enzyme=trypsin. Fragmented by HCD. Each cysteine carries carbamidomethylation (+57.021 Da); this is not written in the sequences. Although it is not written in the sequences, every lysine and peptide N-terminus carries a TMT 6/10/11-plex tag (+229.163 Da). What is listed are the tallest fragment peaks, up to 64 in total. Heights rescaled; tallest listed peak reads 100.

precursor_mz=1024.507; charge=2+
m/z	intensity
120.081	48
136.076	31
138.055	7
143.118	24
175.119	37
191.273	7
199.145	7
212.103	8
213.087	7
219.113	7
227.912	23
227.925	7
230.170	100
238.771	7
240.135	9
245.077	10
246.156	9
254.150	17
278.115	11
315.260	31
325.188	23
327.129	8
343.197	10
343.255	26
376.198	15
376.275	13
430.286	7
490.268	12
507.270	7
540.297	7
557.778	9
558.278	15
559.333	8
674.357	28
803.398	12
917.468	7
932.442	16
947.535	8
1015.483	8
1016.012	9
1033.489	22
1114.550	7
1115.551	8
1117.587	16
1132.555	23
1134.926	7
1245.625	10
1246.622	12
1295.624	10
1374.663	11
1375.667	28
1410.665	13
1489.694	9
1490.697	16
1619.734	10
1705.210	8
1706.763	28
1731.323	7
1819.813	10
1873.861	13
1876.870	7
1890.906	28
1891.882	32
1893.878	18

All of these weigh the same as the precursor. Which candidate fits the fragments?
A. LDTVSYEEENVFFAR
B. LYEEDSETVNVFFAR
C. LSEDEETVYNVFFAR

Answer: C (LSEDEETVYNVFFAR). Matched b and y ion counts: 7 for A, 5 for B and 15 for C.

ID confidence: 90%
Assignments: 175.119 is y1 +R, 246.156 is y2 +A, 540.297 is y4 +FF, 1245.625 is y10, 1374.663 is y11 +E, 1489.694 is y12 +D, 343.255 is b1 +L, 430.286 is b2 +S, 559.333 is b3 +E, 674.357 is b4 +D, 803.398 is b5 +E, 932.442 is b6 +E, 1033.489 is b7 +T, 1132.555 is b8 +V, 1295.624 is b9 +Y, 376.198 is y3-NH3, 1015.483 is b7-H2O, 1114.550 is b8-H2O, 315.260 is a1, 120.081 is imm(F), 136.076 is imm(Y), 230.170 is tag ion, 1115.551 is b8-H2O 13C, 1246.622 is y10 13C